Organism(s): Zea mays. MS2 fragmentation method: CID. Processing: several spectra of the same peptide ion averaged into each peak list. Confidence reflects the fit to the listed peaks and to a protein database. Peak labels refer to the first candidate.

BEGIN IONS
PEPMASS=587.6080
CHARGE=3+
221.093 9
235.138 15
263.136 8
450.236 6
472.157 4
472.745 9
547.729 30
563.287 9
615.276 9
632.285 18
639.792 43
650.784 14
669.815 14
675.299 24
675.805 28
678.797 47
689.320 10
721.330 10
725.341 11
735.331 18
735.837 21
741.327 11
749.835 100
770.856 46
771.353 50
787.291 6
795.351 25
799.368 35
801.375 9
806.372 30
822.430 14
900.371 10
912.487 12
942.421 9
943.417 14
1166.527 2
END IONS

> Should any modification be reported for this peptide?
Yes, record carbamidomethylation on C3.

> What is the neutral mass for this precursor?
1759.802 Da, obtained as 3 × (m/z − 1.00728).

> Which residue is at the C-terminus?
Methionine, i.e. M.

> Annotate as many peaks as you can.
y2+ +AM: 221.093
y9+: 912.487
y13++: 669.815
y14++ +C(cam): 749.835
y15++ +V: 799.368
b2+ +YV: 263.136
b12++: 678.797
b13++ +L: 735.331
b14++ +A: 770.856
b15++ +A: 806.372
int. C(cam)SSH: 472.157
b13++ 13C: 735.837
b14++ 13C: 771.353

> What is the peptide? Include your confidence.
YVC(cam)SSHDVTIHGLAAM (99%)

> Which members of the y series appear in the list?
y2, y9, y13, y14 and y15.

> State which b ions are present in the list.
b2, b12, b13, b14 and b15.

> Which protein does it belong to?
Dihydroflavonol 4-reductase (A1, P51108), residues 256 to 271.